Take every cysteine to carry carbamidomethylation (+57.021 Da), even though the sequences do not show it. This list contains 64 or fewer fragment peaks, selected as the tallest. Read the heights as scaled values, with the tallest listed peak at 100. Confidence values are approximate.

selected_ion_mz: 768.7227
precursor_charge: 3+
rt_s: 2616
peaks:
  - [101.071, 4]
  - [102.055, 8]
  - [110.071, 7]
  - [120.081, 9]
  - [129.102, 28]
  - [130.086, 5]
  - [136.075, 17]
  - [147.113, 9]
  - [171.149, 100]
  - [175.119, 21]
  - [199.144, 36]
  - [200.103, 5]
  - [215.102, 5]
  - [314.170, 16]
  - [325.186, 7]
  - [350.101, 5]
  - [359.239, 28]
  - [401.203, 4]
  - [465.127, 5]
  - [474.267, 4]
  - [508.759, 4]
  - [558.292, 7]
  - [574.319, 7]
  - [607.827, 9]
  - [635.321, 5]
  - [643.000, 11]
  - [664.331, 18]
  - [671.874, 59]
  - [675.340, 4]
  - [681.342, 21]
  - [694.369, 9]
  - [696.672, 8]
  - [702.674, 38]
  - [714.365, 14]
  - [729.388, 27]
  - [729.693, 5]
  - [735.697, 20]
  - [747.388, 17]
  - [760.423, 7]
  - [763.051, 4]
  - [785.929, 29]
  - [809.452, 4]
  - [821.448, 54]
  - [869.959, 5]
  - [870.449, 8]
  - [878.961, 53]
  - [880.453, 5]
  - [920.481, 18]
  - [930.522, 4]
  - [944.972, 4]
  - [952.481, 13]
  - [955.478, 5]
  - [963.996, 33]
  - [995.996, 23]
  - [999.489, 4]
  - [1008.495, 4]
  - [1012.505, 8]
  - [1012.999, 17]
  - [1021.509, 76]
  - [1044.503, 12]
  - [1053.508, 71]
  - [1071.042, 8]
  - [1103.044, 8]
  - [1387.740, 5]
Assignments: y1 = 175.119, y3 = 359.239, y4 = 474.267, y8 2+ = 508.759, y9 2+ = 558.292, y10 2+ = 607.827, y11 2+ = 671.874, y12 2+ = 729.388, y13 2+ = 785.929, y14 2+ = 821.448, y15 2+ = 878.961, y16 2+ = 952.481, y17 2+ = 995.996, y17 3+ = 664.331, y18 2+ = 1053.508, y18 3+ = 702.674, y19 2+ = 1103.044, y19 3+ = 735.697, b2 = 199.144, b3 = 314.170, b4 = 401.203, y7-H2O = 870.449, y8-NH3 = 999.489, y15-H2O 2+ = 869.959, y16-CH4SO 2+ = 920.481, y17-CH4SO 2+ = 963.996, y18-CH4SO 2+ = 1021.509, y18-H2O 2+ = 1044.503, y19-CH4SO 2+ = 1071.042, a2 = 171.149, prec-CH4SO 3+ = 747.388, prec-NH3 3+ = 763.051, int VD = 215.102, int DSM[Oxidation] = 350.101, int DSM[Oxidation]D = 465.127, Q immonium = 101.071, E immonium = 102.055
Shortlist: {"VVDSM[Oxidation]DALDKVVQEREDALR": "secure"}
Error: +1.5 ppm; Backbone bonds with an ion: 15 of 19; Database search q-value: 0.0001; Residues the ladder does not order: Q13-E16, A18-L19

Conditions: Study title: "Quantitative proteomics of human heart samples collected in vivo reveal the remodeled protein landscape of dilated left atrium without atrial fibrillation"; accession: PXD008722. This one is from Homo sapiens. Sample details: material: right atrium biopsy; clinical group: mitral valve regurgitation; fraction: 9. Cleavage enzyme: trypsin. For these measurements the instrument was Q Exactive and fragmentation was done by HCD.